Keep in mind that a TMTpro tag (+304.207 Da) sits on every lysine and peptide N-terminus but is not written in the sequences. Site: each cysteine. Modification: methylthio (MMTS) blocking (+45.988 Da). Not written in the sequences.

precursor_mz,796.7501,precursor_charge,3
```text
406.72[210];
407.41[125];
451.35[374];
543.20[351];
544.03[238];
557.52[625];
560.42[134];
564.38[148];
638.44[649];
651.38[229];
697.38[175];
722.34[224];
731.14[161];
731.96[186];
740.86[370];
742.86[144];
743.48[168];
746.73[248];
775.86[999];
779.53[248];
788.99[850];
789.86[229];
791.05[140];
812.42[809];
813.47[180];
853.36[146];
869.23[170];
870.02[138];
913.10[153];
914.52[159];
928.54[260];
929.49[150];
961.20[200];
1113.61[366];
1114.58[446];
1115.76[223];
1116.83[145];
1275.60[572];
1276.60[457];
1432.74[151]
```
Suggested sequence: AALHDPGFPSYCQSLK - 99%
Modifications: only the fixed ones | Formula: C95[13C]14H168N22[15N]4O29S2 | Precursor error: +0.9 ppm | Bond coverage: 10 of 15 | Protein match: Bromodomain adjacent to zinc finger domain protein 2A (BAZ2A, Q9UIF9) | Protein positions: 906-921 | Residues the ladder does not order: A1-L3, G7-F8, P9-Y11
Annotation:
```text
406.72[210] [b5++];
407.41[125] [?];
451.35[374] [y1+];
543.20[351] [?];
544.03[238] [?];
557.52[625] [b8++];
560.42[134] [b3+];
564.38[148] [y2+];
638.44[649] [y8++];
651.38[229] [y3+];
697.38[175] [b4+];
722.34[224] [b11-H2O++ or b11-NH3++];
731.14[161] [b11++];
731.96[186] [?];
740.86[370] [y10++];
742.86[144] [?];
743.48[168] [?];
746.73[248] [?];
775.86[999] [?];
779.53[248] [y4+];
788.99[850] [y11++];
789.86[229] [?];
791.05[140] [?];
812.42[809] [b5+];
813.47[180] [b5+ iso1];
853.36[146] [?];
869.23[170] [b13++];
870.02[138] [?];
913.10[153] [b14++];
914.52[159] [?];
928.54[260] [y5+];
929.49[150] [y5+ iso1];
961.20[200] [?];
1113.61[366] [b8+];
1114.58[446] [?];
1115.76[223] [?];
1116.83[145] [?];
1275.60[572] [y8+];
1276.60[457] [y8+ iso1];
1432.74[151] [?]
```

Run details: The specimen is from Homo sapiens. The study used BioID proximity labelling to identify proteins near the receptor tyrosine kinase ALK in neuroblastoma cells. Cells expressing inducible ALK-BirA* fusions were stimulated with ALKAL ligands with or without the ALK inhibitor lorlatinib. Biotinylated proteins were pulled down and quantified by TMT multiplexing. Experimental condition: strain: neuroblastoma cell line expressing inducible ALK-BirA*; material: cells; extract: streptavidin pull-down of biotinylated proteins. Proteins were digested with trypsin. The instrument in this experiment was Orbitrap Fusion Lumos; ions were fragmented by CID. Fragments were measured at unit resolution, so match them within 0.5 m/z.